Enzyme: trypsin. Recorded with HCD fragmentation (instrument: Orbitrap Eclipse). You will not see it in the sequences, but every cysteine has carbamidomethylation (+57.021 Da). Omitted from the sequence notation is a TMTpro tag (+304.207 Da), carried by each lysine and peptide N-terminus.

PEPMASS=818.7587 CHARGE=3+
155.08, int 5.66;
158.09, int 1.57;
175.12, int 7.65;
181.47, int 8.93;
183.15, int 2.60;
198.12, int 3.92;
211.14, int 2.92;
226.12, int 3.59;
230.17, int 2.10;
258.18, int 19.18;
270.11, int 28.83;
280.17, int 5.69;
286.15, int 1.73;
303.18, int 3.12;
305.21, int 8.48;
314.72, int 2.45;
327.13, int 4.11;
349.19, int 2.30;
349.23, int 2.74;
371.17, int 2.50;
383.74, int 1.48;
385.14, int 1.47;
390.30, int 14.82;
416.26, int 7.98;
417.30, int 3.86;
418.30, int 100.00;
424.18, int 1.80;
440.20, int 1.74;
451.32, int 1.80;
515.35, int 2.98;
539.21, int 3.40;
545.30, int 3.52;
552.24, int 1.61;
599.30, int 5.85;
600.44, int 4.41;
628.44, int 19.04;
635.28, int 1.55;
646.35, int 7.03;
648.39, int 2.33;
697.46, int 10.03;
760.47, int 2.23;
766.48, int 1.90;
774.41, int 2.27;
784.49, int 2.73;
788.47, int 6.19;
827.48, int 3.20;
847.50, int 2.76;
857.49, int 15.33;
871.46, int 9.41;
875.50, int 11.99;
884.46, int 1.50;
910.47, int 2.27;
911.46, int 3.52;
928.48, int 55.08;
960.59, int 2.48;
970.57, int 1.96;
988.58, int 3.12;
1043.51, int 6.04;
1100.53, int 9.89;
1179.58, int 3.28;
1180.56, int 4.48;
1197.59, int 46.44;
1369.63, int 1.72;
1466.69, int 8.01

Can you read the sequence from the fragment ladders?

Neutral mass 2453.254 Da (precursor m/z 818.7587, 3+).

The y series is read from the C-terminus and starts from water plus a proton (19.018):
y1 175.12: +156.10 = R
y2 303.18: +128.06 = Q
y3 416.26: +113.08 = L/I
y4 545.30: +129.04 = E
y5 646.35: +101.05 = T
y6 774.41: +128.06 = Q
y7 871.46: +97.05 = P
y8 928.48: +57.02 = G
y9 1043.51: +115.03 = D
y10 1100.53: +57.02 = G
y11 1197.59: +97.06 = P
y13 1369.63: +172.04 = a gap that fits D + G (order open)
y14 1466.69: +97.06 = P
MH+ exceeds the last y ion by 987.57, corresponding to a gap that this step does not resolve

b series, N-terminal end first, starting from the mass of a proton (1.007):
b1 418.30: +417.29 = L/I with the terminal +304.21
b2 515.35: +97.05 = P
b3 628.44: +113.09 = L/I
b4 788.47: +160.03 = C(+57.02)
b5 875.50: +87.03 = S
b6 988.58: +113.08 = L/I

Reading, N- to C-terminus: LPLCSLP(172.04 Da)PGDGPQTELQR (unresolved stretches are given as masses). L stands for leucine or isoleucine, which have the same mass.

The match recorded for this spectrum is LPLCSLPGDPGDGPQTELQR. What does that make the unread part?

172.04 Da is GD, whose residues add up to 172.048.
The whole peptide comes to 2453.255 Da, against 2453.254 measured.

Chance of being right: 99%
Ions assigned:
175.12,y1
303.18,y2
416.26,y3
545.30,y4
646.35,y5
774.41,y6
871.46,y7
928.48,y8
1043.51,y9
1100.53,y10
1197.59,y11
599.30,y11^2+
1369.63,y13
1466.69,y14
418.30,b1
515.35,b2
628.44,b3
788.47,b4
875.50,b5
988.58,b6
158.09,y1-17
286.15,y2-17
910.47,y8-18
911.46,y8-17
1179.58,y11-18
1180.56,y11-17
857.49,b5-18
970.57,b6-18
390.30,a1
600.44,a3
760.47,a4
847.50,a5
960.59,a6
155.08,internal PG
183.15,internal PL-28
198.12,internal PQ-28
211.14,internal PL
226.12,internal PQ
270.11,internal PGD
327.13,internal GDPG
371.17,internal PLC
385.14,internal DPGD
424.18,internal PGDPG
539.21,internal PGDPGD
552.24,internal PGDGPQ
305.21,cleaved tag